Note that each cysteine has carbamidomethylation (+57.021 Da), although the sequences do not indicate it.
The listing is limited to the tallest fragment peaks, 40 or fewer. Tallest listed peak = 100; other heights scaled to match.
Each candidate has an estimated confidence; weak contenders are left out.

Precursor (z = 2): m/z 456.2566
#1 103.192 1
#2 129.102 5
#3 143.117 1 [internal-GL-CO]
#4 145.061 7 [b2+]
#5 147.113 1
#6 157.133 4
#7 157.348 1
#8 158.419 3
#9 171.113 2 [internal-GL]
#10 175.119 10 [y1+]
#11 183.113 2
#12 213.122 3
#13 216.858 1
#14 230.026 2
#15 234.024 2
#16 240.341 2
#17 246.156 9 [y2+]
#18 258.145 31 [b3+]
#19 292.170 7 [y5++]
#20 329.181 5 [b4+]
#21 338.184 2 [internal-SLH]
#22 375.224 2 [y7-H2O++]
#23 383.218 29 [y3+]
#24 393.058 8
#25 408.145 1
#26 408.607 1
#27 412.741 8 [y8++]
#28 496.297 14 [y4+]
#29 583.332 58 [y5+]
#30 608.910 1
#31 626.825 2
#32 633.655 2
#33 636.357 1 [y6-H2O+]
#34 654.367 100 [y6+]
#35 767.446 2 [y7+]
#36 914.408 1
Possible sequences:
1. SGLASLHAR: 0.99
PTMs: none; Formula: C38H66N14O12; Calculated monoisotopic mass: 910.4985 Da; Intensity explained: 87%; Backbone bonds with an ion: 8 of 8; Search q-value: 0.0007; Protein's organism: Escherichia coli; Order not fixed by the main ion series: none

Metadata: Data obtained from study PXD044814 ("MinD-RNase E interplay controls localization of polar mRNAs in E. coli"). Sample from Escherichia coli. Peptides were generated by digestion with trypsin. Mass spectrometer used: Q Exactive Plus. The software merged each recognised isotope cluster into one peak at charge 1.